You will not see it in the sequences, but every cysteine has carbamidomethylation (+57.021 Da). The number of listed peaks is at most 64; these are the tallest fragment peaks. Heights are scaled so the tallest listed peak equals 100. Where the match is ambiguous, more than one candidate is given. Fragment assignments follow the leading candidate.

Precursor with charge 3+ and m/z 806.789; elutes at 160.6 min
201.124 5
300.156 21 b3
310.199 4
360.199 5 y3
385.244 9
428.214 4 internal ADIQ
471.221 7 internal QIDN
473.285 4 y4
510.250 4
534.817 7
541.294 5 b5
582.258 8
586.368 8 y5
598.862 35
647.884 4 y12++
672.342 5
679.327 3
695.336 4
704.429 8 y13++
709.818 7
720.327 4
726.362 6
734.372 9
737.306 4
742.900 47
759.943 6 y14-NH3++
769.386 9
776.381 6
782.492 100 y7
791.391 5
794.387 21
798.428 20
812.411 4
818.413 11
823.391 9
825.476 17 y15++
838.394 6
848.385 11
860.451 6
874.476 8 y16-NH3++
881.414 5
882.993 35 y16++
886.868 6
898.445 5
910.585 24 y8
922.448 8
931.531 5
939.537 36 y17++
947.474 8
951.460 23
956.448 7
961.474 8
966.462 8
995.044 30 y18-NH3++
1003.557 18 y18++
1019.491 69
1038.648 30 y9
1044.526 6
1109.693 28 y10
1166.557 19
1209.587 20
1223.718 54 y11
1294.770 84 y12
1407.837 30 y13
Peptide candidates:
1) LADIQIDNQLANAQKPVLLANR: 0.99
Formula: C105H180N32O33; Share of listed intensity explained: 55%; Observed mass: 2417.345 Da; Order taken from the database: L1-D3, N8-Q9, P16-V17, A20-R22

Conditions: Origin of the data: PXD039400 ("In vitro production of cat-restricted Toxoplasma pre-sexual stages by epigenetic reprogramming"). Organisms in this study: Homo sapiens and Toxoplasma gondii RH. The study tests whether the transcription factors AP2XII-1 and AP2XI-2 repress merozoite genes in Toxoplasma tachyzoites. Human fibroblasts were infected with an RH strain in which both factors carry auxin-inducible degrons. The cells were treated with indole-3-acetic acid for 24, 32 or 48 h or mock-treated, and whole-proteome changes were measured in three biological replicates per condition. Conditions of this sample: strain: RH AP2XII-1 mAID / AP2XI-2 mAID; material: infected human foreskin fibroblast cells; genotype: AP2XII-1 and AP2XI-2 conditional double knockdown (auxin-inducible degron); treatment: indole-3-acetic acid (AP2 depletion); time: 48 h; medium: DMEM with 10% fetal bovine serum. The peptides come from proteins digested with trypsin. Note that the instrument was Q Exactive HF.